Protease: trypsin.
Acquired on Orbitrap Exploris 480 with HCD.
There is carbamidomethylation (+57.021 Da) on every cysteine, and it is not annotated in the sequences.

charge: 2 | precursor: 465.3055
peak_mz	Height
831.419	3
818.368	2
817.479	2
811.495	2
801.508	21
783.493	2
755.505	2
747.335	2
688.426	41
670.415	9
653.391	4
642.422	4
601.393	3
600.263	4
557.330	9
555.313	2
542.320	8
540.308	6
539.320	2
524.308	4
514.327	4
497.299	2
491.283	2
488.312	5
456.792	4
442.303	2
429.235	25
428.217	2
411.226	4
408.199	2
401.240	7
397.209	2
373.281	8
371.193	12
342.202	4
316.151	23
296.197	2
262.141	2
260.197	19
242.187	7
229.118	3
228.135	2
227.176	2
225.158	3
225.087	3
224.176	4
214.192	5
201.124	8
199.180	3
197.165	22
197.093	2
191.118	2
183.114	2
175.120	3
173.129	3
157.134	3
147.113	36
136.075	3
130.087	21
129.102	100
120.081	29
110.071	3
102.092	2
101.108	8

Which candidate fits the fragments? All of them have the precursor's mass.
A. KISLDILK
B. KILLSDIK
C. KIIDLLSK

Candidate A, KISLDILK. b and y ions with a match: 12 for A, 7 for B and 5 for C.

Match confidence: 95%
Peak annotations: 129.102 is y1-H2O | 688.426 is y6 | 147.113 is y1 | 429.235 is ISLD internal | 316.151 is SLD internal | 130.087 is y1-NH3 | 801.508 is y7 | 260.197 is y2 | 557.330 is b5 | 670.415 is b6 | 201.124 is IS internal | 373.281 is y3 | 101.108 is a1 | 242.187 is b2 | 540.308 is b5-NH3 | 488.312 is y4 | 214.192 is a2 | 653.391 is b6-NH3 | 456.792 is prec-NH3++ | 224.176 is b2-H2O | 642.422 is a6 | 342.202 is LDI internal | 601.393 is y5 | 229.118 is LD internal | 225.158 is b2-NH3 | 173.129 is IS-CO internal | 199.180 is IL-CO internal | 227.176 is IL internal | 783.493 is b7 | 442.303 is b4 | 539.320 is b5-H2O | 183.114 is IS-H2O internal | 755.505 is a7